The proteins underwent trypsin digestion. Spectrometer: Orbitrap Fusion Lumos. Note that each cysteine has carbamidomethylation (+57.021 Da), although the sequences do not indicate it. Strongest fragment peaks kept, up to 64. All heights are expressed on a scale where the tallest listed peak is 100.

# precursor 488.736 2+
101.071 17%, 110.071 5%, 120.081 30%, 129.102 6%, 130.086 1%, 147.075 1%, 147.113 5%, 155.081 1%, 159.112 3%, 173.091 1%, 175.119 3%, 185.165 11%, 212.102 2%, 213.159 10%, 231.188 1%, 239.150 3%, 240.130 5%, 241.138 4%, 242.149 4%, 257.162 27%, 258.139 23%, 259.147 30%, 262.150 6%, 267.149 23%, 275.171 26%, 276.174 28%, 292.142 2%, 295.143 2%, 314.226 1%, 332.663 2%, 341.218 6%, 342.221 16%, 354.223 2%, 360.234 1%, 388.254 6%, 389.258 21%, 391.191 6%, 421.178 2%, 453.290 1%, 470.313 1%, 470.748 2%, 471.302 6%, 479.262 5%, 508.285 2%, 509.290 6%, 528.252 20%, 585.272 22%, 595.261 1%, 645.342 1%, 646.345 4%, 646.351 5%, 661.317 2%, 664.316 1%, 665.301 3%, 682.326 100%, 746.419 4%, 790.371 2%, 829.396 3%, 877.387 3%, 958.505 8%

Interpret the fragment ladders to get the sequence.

A precursor at m/z 488.736 with charge 2+ means a neutral mass of 975.457 Da.

y ladder as read from the C-terminus, with water plus a proton (19.018) as the base:
y1 175.119: +156.101 = R
y2 262.150: +87.031 = S
y3 391.191: +129.041 = E
y4 528.252: +137.061 = H
y5 585.272: +57.020 = G
y6 682.326: +97.054 = P
y7 829.396: +147.070 = F
From the end of the y ladder to the whole peptide (MH+): 147.07 = F

The peptide comes out as FFPGHESR, calculated mass 975.456 Da.

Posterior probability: 99%
Labelled peaks:
mz,ion
175.119,y1
262.150,y2
391.191,y3
528.252,y4
585.272,y5
682.326,y6
829.396,y7
295.143,b2
664.316,y6-H2O
665.301,y6-NH3
332.663,y6-H2O(2+)
267.149,a2
155.081,PG internal
292.142,PGH internal
110.071,Imm-H
120.081,Imm-F